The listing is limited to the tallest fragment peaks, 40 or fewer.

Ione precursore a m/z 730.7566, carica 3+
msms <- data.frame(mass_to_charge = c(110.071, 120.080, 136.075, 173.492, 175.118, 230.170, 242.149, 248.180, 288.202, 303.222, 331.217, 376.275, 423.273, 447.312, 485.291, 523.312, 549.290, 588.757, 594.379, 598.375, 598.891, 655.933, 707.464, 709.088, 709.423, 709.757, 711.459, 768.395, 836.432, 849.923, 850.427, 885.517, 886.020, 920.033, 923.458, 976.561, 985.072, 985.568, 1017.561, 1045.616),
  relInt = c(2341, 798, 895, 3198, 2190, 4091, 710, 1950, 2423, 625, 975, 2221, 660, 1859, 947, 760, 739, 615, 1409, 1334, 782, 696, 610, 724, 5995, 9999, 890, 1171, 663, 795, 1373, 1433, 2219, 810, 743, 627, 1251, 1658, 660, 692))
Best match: [TMT6plex]-TM[Oxidation]AILQIEAEK[TMT6plex]AELR
Confidence in the match: 0.90
Lower-ranked matches: none found
Modified residues: a TMT 6/10/11-plex tag on the N-terminus, oxidation on M2 and a TMT 6/10/11-plex tag on K11
Calculated monoisotopic mass: 2189.2495 Da
Matched intensity: 50%
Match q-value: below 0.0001
Measured neutral mass: 2189.248 Da
Fragment ions:
| m/z | ion |
|---|---|
| 175.118 | y1 |
| 230.170 | tag ion |
| 288.202 | y2 |
| 303.222 | a1 |
| 331.217 | b1 |
| 423.273 | y5 2+ |
| 485.291 | b3-CH4SO |
| 523.312 | y7 2+ |
| 549.290 | b3 |
| 598.375 | b4-CH4SO |
| 709.423 | parent-CH4SO 3+ |
| 709.757 | parent-CH4SO 3+ M+1 |
| 711.459 | b5-CH4SO |
| 1045.616 | y7 |

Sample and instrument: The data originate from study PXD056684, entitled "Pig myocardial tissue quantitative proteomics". Material from Sus scrofa domesticus was analysed. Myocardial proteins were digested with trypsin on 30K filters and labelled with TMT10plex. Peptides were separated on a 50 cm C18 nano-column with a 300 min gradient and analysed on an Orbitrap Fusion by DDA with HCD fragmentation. Sample details: strain: Large White; material: myocardial tissue. The digesting enzyme was trypsin. Fragmentation was carried out by HCD, with Orbitrap Fusion as the instrument.